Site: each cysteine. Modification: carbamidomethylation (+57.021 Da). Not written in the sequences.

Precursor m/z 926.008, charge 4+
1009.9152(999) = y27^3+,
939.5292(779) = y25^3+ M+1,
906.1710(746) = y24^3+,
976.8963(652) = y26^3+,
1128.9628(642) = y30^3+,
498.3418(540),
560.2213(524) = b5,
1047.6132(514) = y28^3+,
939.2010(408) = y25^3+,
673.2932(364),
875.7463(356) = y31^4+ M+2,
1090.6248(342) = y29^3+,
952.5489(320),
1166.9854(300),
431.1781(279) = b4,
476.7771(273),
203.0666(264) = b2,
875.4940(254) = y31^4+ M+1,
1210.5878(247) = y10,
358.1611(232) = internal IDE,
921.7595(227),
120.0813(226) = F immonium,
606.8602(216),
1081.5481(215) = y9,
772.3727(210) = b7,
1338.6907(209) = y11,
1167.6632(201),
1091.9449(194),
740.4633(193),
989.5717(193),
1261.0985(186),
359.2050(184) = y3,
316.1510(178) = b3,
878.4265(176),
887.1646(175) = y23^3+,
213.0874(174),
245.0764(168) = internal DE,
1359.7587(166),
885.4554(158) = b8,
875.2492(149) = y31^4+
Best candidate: SDIDEIVLVGGSTRIPKIQQLVKEFFNGKEPSR as its M+1 isotope
Est. probability: 0.90
Modifications: none | Elemental formula: C165H271N45O51 | Monoisotopic mass: 3698.9996 Da | Explained intensity: 71% | Protein's organism: Homo sapiens | Residues whose order the peaks leave open: S1-D2, G11-V22, F25-E30, P31-R33

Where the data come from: The sample comes from Homo sapiens. Proteins were digested with trypsin. The fragments were produced by HCD.